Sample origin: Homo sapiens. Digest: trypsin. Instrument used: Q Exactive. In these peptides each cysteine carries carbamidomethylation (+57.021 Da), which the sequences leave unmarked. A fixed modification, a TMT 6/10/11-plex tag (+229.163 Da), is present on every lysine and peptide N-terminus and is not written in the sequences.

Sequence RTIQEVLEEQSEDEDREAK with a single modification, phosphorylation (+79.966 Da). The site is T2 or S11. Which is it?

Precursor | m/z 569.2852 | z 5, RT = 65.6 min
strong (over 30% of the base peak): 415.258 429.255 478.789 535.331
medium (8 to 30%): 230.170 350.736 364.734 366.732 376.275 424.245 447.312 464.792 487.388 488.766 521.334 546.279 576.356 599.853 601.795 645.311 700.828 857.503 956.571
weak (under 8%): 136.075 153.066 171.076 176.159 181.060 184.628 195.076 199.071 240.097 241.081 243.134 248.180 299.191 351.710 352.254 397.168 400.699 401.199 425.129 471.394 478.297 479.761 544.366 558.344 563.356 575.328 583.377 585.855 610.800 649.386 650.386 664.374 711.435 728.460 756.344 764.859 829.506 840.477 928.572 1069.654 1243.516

Localized to S11: RTIQEVLEEQS(ph)EDEDREAK. The modification must be on S11, not on T2, to fit b5²⁺ at 429.255, b6²⁺ at 478.789 and b7²⁺ at 535.331.

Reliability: 0.99
Fragment assignments: 230.170 cleaved tag | 243.134 int(LE) | 364.734 b4²⁺ | 366.732 y4²⁺ | 376.275 y1 | 424.245 y5²⁺ | 429.255 b5²⁺ | 447.312 y2 | 478.789 b6²⁺ | 479.761 y6-H2O²⁺ | 488.766 y6²⁺ | 535.331 b7²⁺ | 546.279 y7²⁺ | 558.344 y3-H2O | 576.356 y3 | 583.377 b3-NH3 | 599.853 b8²⁺ | 601.795 y8-H2O²⁺ | 610.800 y8²⁺ | 645.311 y9-H3PO4²⁺ | 664.374 b9²⁺ | 711.435 b4-NH3 | 728.460 b4 | 756.344 b16³⁺ | 829.506 a5 | 840.477 b5-NH3 | 857.503 b5 | 928.572 a6 | 956.571 b6 | 1069.654 b7